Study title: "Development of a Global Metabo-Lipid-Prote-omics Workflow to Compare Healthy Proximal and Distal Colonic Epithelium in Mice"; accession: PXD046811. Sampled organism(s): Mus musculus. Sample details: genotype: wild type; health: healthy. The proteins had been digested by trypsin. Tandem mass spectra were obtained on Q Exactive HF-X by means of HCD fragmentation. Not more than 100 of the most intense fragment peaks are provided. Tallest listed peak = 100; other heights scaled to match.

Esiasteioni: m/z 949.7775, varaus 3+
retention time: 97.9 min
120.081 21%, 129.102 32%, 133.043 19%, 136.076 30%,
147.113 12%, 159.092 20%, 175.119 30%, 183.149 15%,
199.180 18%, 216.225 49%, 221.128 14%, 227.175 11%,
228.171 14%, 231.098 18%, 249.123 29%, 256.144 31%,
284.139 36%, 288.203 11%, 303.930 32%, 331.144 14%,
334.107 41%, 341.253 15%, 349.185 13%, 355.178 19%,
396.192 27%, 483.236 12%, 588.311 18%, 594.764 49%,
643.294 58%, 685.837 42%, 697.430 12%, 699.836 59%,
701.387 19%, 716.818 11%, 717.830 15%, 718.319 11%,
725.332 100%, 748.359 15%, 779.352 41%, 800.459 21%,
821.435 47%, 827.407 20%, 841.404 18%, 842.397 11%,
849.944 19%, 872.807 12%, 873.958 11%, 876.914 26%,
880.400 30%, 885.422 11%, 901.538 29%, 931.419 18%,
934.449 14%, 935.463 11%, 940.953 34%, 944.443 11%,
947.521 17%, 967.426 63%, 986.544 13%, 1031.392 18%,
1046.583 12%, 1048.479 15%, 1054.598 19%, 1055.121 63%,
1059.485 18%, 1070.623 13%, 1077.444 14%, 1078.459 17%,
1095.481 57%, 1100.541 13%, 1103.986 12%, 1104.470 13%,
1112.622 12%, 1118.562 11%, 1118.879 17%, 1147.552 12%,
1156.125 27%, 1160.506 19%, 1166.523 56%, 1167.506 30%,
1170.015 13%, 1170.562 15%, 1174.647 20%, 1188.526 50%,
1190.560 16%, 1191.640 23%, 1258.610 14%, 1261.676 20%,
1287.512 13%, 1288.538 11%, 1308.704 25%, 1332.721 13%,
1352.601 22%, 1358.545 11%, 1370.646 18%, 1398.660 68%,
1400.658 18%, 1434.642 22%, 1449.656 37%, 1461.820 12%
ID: C[+39.9949]ILTWHHQEPLPWAQSTGNQMSSR
Reliability: 0.65
Next best: other (confidence 0.35)
Ions assigned: 175.119 [y1], 349.185 [y3], 779.352 [y7], 880.400 [y8], 967.426 [y9], 1095.481 [y10], 1166.523 [y11], 1352.601 [y12], 1449.656 [y13], 725.332 [y13 2+], 931.419 [b7], 1059.485 [b8], 1188.526 [b9], 594.764 [b9 2+], 643.294 [b10 2+], 1398.660 [b11], 699.836 [b11 2+], 748.359 [b12 2+], 841.404 [b13 2+], 876.914 [b14 2+], 940.953 [b15 2+], 1078.459 [y10-NH3], 716.818 [y13-NH3 2+], 355.178 [int(PWA)], 483.236 [int(PWAQ)], 159.092 [imm. W]